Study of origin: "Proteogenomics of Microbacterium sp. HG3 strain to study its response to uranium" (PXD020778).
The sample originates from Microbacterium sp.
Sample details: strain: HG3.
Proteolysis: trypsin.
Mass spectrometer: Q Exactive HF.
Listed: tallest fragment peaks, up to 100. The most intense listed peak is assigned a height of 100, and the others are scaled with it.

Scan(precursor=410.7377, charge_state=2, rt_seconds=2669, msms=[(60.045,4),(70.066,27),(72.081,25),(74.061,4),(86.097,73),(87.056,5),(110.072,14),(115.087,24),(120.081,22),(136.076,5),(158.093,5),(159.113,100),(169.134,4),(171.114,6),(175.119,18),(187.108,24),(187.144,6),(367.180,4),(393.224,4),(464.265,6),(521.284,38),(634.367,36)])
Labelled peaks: 175.119 is y1, 393.224 is y3, 464.265 is y4, 521.284 is y5, 634.367 is y6, 187.108 is b2, 158.093 is y1-NH3, 60.045 is a1, 159.113 is a2, 171.114 is int LG, 72.081 is V immonium, 86.097 is L/I immonium, 120.081 is F immonium
Top hit: SVLGAFAR
Certainty: very high, 99%
PTMs: none | Precursor mass error: +0.7 ppm | Share of listed intensity explained: 80% | Bond coverage: 5 of 7 | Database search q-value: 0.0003 | Observed mass: 819.461 Da